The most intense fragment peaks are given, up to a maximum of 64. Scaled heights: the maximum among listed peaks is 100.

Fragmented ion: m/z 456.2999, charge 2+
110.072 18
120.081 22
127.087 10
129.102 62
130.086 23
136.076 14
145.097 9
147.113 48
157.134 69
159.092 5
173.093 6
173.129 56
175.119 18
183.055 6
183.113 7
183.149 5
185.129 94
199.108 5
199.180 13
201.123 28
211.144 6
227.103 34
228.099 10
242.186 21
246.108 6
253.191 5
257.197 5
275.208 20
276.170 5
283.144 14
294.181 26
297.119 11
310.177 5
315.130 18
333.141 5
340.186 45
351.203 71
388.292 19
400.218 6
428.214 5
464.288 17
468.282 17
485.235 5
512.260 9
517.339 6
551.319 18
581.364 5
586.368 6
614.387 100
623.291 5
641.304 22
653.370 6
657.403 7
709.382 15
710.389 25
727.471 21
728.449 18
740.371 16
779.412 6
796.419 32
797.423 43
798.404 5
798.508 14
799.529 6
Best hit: IALPELKK (confidence 0.99)
Modified residues: none
Molecular formula: C43H78N10O11
Error: +0.1 ppm
Bond coverage: 7 of 7
Peak identities:
ion	m/z
y1-H2O	129.102
y1-NH3	130.086
y1	147.113
a2	157.134
b2	185.129
y2-H2O	257.197
y2	275.208
internal LPE	340.186
y3	388.292
internal PELK	468.282
y4	517.339
y5	614.387
y6	727.471
y7	798.508

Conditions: Species in the dataset: Spodoptera frugiperda and Trichoplusia ni. Recorded for this sample: strain: Sf21; material: cells; extract: tryptic peptides, high pH reversed-phase prefractionated; method: MaxQuant Andromeda peak list, HCD FTMS. The digest was prepared with trypsin. The peak lists were processed by MaxQuant, which moves fragments of known charge to their 1+ m/z.